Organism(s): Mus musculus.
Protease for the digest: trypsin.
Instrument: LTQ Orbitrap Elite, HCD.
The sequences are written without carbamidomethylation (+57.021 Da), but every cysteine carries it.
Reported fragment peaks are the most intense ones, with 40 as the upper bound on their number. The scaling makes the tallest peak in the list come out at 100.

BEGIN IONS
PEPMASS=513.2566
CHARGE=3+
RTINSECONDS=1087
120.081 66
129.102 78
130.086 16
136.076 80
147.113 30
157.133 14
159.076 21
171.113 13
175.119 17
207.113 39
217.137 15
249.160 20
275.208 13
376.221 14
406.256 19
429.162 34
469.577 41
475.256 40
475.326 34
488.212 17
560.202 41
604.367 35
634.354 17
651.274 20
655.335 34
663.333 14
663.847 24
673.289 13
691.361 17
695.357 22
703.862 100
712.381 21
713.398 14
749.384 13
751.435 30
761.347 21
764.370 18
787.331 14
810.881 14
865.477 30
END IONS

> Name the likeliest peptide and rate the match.
MPTDDINFESLKK - 99%

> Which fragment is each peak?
{"120.08": "imm(F)", "129.10": "y1-H2O", "130.09": "y1-NH3", "147.11": "y1", "275.21": "y2", "376.22": "y6 2+", "429.16": "internal PTDD", "469.58": "y12 3+", "475.33": "y4", "560.20": "b5", "604.37": "y5", "655.34": "y11 2+", "673.29": "b6", "703.86": "y12 2+", "751.44": "y6", "787.33": "b7", "865.48": "y7"}